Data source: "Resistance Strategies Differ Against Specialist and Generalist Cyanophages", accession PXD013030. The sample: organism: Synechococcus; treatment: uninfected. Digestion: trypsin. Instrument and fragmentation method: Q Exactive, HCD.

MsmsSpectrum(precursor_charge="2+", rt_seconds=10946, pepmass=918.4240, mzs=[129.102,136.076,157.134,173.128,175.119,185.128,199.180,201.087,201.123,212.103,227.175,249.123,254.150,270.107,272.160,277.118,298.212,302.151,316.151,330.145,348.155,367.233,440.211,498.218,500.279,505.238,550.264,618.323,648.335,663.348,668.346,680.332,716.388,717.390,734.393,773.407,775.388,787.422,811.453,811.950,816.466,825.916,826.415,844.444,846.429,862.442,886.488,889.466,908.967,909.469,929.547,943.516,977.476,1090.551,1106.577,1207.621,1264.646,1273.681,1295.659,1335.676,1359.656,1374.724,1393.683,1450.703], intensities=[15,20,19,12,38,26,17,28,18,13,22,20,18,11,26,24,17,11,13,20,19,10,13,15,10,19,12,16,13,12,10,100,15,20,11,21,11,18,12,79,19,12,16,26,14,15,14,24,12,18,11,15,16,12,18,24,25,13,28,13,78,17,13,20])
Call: EFAEPGDLDQALEM[Oxidation]VR
Estimated probability: 99%
Modifications: oxidation on M14
Elemental formula: C78H122N20O29S
Mass error: -4.0 ppm
Backbone bonds with an ion: 10 of 15
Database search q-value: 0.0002
Observed mass: 1834.833 Da
Explained peaks:
| m/z | ion |
|---|---|
| 175.119 | y1 |
| 249.123 | a2 |
| 270.107 | internal-PGD |
| 277.118 | b2 |
| 330.145 | b3-18 |
| 348.155 | b3 |
| 498.218 | internal-PGDLD |
| 550.264 | y4 |
| 648.335 | y12-64^2+ |
| 663.348 | y5 |
| 680.332 | y12^2+ |
| 734.393 | y6 |
| 862.442 | y7 |
| 977.476 | y8 |
| 1090.551 | y9 |
| 1295.659 | y12-64 |
| 1359.656 | y12 |